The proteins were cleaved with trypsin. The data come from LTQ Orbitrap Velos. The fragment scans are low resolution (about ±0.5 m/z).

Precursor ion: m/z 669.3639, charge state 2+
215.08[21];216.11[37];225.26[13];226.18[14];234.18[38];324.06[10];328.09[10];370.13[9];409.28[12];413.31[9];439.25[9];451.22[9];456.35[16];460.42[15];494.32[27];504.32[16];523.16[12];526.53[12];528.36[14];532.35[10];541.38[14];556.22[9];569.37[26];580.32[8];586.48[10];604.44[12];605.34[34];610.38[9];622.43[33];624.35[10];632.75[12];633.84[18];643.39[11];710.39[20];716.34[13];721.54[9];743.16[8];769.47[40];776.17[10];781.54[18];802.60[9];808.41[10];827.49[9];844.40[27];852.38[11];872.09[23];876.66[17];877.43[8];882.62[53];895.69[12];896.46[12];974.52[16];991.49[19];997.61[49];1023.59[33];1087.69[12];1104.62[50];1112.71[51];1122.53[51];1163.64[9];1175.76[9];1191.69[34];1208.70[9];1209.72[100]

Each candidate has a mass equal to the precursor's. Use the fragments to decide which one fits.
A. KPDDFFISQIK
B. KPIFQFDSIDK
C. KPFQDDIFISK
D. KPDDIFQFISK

D
The b and y ions that match come to 8 for A, 7 for B, 10 for C and 17 for D.

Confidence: 99%
Interpreted peaks: {"y2": 234.18, "y4": 494.32, "y5": 622.43, "y6": 769.47, "y7": 882.62, "y8": 997.61, "y9": 1112.71, "y10": 1209.72, "y10²⁺": 605.34, "b2": 226.18, "b4": 456.35, "b5": 569.37, "b6": 716.34, "b7": 844.40, "b8": 991.49, "b9": 1104.62, "b10": 1191.69, "y5-H2O": 604.44, "b4-NH3": 439.25, "b7-NH3": 827.49, "b8-NH3": 974.52, "b9-NH3": 1087.69, "a5": 541.38, "a10": 1163.64}